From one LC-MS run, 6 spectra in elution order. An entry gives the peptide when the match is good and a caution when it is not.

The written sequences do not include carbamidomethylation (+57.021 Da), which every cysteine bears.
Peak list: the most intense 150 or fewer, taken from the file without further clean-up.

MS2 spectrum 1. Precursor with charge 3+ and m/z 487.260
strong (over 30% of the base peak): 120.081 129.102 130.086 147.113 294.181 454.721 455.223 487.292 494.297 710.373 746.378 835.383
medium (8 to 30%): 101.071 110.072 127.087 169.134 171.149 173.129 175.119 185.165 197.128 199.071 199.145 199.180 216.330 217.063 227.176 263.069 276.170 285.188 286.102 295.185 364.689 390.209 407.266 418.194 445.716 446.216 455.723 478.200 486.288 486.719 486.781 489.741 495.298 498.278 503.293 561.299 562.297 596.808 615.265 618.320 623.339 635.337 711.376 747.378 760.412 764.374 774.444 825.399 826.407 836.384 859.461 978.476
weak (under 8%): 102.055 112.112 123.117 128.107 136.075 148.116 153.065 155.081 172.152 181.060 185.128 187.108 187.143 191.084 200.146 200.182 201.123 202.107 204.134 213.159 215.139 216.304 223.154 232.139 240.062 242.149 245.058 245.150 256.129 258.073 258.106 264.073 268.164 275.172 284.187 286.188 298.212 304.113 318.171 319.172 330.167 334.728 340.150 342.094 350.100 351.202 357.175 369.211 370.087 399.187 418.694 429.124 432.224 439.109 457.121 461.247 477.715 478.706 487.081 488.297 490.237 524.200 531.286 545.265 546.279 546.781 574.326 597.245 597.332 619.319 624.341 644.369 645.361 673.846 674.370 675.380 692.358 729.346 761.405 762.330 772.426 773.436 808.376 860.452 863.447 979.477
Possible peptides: {"(+26)-LGATIDVEHSHVR": "low, 60%"}
Ions assigned: 102.055: E immonium | 110.072: H immonium | 112.112: a1 | 169.134: a2 | 175.119: y1 | 197.128: b2 | 268.164: b3 | 318.171: y5++ | 351.202: b4-H2O | 369.211: b4 | 432.224: y7++ | 489.741: y8++ | 498.278: y4 | 546.279: y9++ | 546.781: y9++ M+1 | 596.808: y10++ | 635.337: y5 | 764.374: y6 | 863.447: y7 | 978.476: y8 | 979.477: y8 M+1

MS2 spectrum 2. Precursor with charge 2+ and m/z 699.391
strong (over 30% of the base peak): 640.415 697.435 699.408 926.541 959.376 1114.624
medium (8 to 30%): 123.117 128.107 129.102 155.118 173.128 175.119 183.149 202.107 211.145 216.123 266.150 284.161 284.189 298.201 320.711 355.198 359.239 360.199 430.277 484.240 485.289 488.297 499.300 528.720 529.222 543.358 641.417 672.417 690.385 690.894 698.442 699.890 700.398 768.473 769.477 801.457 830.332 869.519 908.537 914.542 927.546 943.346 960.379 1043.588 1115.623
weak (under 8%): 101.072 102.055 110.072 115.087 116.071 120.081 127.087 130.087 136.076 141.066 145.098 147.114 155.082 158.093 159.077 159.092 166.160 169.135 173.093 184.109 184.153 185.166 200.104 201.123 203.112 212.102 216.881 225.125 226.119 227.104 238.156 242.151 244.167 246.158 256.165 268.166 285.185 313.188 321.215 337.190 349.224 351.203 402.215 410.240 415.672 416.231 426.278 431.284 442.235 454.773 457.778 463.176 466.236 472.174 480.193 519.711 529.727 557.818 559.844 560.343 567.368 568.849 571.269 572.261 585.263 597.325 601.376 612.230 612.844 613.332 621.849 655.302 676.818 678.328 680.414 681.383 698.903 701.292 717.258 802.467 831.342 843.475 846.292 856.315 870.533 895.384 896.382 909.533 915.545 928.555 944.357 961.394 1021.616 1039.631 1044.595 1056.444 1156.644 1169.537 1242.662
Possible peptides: {"(ac)-LQAEIEALKGQR": "moderate, 75%"}
Ions assigned: 101.072: Q immonium | 102.055: E immonium | 128.107: a1 | 158.093: y1-NH3 | 175.119: y1 | 256.165: a2 | 266.150: b2-H2O | 284.161: b2 | 337.190: b3-H2O | 355.198: b3 | 360.199: y3 | 457.778: y8++ | 466.236: b4-H2O | 484.240: b4 | 488.297: y4 | 557.818: y10++ | 597.325: b5 | 601.376: y5 | 612.844: y11-H2O++ | 613.332: y11-NH3++ | 621.849: y11++ | 672.417: y6 | 690.385: p-H2O++ | 801.457: y7 | 802.467: y7 M+1 | 914.542: y8 | 915.545: y8 M+1 | 1043.588: y9 | 1044.595: y9 M+1 | 1114.624: y10 | 1115.623: y10 M+1

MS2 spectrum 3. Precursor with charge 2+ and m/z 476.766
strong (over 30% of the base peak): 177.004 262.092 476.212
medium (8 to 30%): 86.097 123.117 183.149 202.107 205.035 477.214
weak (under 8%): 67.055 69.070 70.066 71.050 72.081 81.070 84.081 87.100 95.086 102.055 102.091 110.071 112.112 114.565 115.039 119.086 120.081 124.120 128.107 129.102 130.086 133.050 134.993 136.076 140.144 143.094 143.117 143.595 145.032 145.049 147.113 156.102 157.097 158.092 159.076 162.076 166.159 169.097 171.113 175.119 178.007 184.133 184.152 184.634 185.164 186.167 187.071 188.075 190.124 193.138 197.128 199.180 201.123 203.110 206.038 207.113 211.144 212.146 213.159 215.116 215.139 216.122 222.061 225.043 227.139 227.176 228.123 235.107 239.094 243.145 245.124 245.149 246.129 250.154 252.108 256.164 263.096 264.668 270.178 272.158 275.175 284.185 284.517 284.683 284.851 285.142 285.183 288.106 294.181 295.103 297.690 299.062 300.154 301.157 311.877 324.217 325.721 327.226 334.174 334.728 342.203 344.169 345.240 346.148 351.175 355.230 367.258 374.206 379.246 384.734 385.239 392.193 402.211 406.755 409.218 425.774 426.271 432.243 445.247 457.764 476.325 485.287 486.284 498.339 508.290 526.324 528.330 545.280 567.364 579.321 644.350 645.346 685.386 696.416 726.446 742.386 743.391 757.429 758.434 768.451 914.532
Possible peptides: {"(+26)-ALYAVFSR": "low, 45%"}
Ions assigned: 70.066: a1 | 72.081: V immonium | 86.097: L/I immonium | 87.100: L/I immonium M+1 | 120.081: F immonium | 136.076: Y immonium | 158.092: y1-NH3 | 175.119: y1 | 183.149: a2 | 184.152: a2 M+1 | 211.144: b2 | 212.146: b2 M+1 | 245.124: y2-NH3 | 374.206: b3 | 392.193: y3-NH3 | 409.218: y3 | 445.247: b4 | 508.290: y4 | 579.321: y5 | 742.386: y6 | 743.391: y6 M+1

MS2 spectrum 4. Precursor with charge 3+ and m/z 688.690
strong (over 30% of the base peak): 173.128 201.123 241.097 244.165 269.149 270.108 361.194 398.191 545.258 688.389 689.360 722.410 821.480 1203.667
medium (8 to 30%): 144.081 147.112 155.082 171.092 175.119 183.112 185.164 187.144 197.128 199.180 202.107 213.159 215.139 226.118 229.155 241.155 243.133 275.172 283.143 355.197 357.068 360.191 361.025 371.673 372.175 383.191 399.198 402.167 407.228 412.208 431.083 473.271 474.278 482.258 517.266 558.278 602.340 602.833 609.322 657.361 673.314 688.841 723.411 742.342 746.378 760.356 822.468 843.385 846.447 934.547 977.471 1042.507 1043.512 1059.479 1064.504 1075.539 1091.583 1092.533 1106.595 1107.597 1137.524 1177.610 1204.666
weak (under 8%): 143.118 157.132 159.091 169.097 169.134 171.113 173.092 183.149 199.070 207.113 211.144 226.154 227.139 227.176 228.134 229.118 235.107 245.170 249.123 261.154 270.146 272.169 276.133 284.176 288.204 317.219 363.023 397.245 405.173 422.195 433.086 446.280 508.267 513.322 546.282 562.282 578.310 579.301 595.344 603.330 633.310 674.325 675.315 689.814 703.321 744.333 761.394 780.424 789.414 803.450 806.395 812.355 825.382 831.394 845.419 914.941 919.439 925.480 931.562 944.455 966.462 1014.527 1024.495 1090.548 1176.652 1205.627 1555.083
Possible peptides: {"(+26)-IEEFQSTPGDIVITTYPK": "high, 90%"}
Modified residues: an acetaldehyde adduct on the N-terminus
Source protein: Sulfotransferase 1B1 (Sult1b1, Q9QWG7)
Ions assigned: 147.112: y1 | 226.154: y2-H2O | 227.139: y2-NH3 | 241.155: a2 | 244.165: y2 | 245.170: y2 M+1 | 269.149: b2 | 270.108: internal PGD | 383.191: internal PGDI | 398.191: b3 | 399.198: b3 M+1 | 407.228: y3 | 482.258: internal PGDIV | 508.267: y4 | 517.266: a4 | 545.258: b4 | 595.344: internal PGDIVI | 602.340: y11++ | 609.322: y5 | 673.314: b5 | 722.410: y6 | 723.411: y6 M+1 | 742.342: b6-H2O | 760.356: b6 | 803.450: y7-H2O | 821.480: y7 | 843.385: b7-H2O | 934.547: y8 | 1106.595: y10 | 1107.597: y10 M+1 | 1203.667: y11 | 1204.666: y11 M+1

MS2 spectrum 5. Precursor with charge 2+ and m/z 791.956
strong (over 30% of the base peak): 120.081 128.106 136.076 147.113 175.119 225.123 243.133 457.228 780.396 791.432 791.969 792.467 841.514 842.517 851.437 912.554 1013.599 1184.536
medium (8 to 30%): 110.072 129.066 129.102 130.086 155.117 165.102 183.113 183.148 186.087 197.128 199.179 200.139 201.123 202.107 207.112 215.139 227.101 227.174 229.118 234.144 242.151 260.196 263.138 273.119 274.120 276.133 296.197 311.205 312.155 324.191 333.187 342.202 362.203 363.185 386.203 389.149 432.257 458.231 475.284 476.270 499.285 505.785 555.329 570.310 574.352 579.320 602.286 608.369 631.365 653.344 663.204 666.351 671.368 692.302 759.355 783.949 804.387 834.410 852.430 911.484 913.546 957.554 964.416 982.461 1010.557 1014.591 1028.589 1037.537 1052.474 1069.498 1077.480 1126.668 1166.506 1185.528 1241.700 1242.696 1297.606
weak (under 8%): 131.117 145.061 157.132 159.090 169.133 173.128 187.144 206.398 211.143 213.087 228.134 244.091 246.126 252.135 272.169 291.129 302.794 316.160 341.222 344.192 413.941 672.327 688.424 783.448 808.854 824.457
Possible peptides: {"(ac)-LSVDLTAPLGVLQSK": "high, 85%"}
Modified residues: acetylation on the N-terminus
Source protein: Myb-binding protein 1A (Mybbp1a, Q7TPV4)
Ions assigned: 128.106: a1 | 129.102: y1-H2O | 130.086: y1-NH3 | 147.113: y1 | 215.139: a2 | 225.123: b2-H2O | 234.144: y2 | 243.133: b2 | 324.191: b3-H2O | 342.202: b3 | 344.192: y3-H2O | 362.203: y3 | 457.228: b4 | 458.231: b4 M+1 | 475.284: y4 | 555.329: y11-NH3++ | 570.310: b5 | 574.352: y5 | 631.365: y6 | 653.344: b6-H2O | 671.368: b6 | 783.448: p-NH3++ | 783.949: p-NH3++ M+1 | 841.514: y8 | 842.517: y8 M+1 | 912.554: y9 | 1013.599: y10 | 1126.668: y11 | 1241.700: y12 | 1242.696: y12 M+1

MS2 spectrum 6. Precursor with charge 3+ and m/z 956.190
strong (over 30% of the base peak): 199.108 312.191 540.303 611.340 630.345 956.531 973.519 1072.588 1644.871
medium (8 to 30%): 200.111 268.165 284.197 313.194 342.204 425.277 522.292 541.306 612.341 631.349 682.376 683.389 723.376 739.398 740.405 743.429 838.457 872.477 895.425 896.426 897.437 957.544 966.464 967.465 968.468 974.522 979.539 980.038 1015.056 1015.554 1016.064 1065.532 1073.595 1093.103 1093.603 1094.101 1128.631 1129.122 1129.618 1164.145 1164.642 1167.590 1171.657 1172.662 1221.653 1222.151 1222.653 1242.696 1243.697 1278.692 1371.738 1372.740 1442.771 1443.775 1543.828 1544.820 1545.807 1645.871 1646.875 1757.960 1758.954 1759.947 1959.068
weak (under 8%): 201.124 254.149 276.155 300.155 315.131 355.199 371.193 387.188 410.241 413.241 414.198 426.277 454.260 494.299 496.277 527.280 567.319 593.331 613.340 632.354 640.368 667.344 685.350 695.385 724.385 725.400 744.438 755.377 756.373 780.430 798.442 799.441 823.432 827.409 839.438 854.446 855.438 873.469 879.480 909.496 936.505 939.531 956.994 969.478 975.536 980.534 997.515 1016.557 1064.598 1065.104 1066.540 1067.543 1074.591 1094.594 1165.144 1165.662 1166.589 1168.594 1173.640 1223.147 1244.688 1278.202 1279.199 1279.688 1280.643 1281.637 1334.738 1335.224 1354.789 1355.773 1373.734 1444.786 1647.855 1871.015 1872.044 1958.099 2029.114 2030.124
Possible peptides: {"(+26)-TALLDAAGVASLLTTAEAVVTEIPKEEK": "high, 90%"}
Modified residues: an acetaldehyde adduct on the N-terminus
Source protein: 60 kDa heat shock protein, mitochondrial (Hspd1, P63038)
Ions assigned: 199.108: b2 | 200.111: b2 M+1 | 201.124: internal SL | 276.155: y2 | 284.197: a3 | 300.155: internal LDA | 312.191: b3 | 313.194: b3 M+1 | 315.131: internal DAAG | 342.204: internal LLD | 355.199: internal PKE | 371.193: internal LDAA | 387.188: y3-H2O | 413.241: internal ALLD | 425.277: b4 | 426.277: b4 M+1 | 522.292: b5-H2O | 540.303: b5 | 541.306: b5 M+1 | 593.331: b6-H2O | 611.340: b6 | 612.341: b6 M+1 | 613.340: b6 M+2 | 630.345: y5 | 631.349: y5 M+1 | 632.354: y5 M+2 | 682.376: b7 | 739.398: b8 | 740.405: b8 M+1 | 743.429: y6 | 744.438: y6 M+1 | 855.438: y7-NH3 | 872.477: y7 | 879.480: y16++ | 909.496: b10 | 973.519: y8 | 974.522: y8 M+1 | 979.539: y18++ | 980.038: y18++ M+1 | 980.534: y18++ M+2 | 1015.056: y19++ | 1015.554: y19++ M+1 | 1016.064: y19++ M+2 | 1016.557: y19++ M+3 | 1064.598: y20++ | 1065.104: y20++ M+1 | 1072.588: y9 | 1073.595: y9 M+1 | 1074.591: y9 M+2 | 1093.103: y21++ | 1093.603: y21++ M+1 | 1094.101: y21++ M+2 | 1094.594: y21++ M+3 | 1128.631: y22++ | 1164.145: y23++ | 1164.642: y23++ M+1 | 1165.144: y23++ M+2 | 1171.657: y10 | 1172.662: y10 M+1 | 1221.653: y24++ | 1222.151: y24++ M+1 | 1222.653: y24++ M+2 | 1223.147: y24++ M+3 | 1242.696: y11 | 1243.697: y11 M+1 | 1278.202: y25++ | 1334.738: y26++ | 1371.738: y12 | 1372.740: y12 M+1 | 1373.734: y12 M+2 | 1442.771: y13 | 1443.775: y13 M+1 | 1444.786: y13 M+2 | 1543.828: y14 | 1544.820: y14 M+1 | 1644.871: y15 | 1645.871: y15 M+1 | 1646.875: y15 M+2 | 1757.960: y16 | 1758.954: y16 M+1 | 1759.947: y16 M+2 | 2029.114: y19 | 2030.124: y19 M+1

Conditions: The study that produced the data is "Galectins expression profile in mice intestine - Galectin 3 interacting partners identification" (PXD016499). In terms of species, the sample is from Mus musculus. Jejunum enterocyte lysates (Triton X-100/NP40); lactose-agarose pull-down with on-bead trypsin/LysC digestion, or Gal3-His Ni-NTA pull-down, SDS-PAGE band, in-gel digestion, StageTip desalting; nanoLC-MS/MS on Q Exactive HF-X or Orbitrap Fusion. The protease used was trypsin. Ion dissociation was performed by HCD.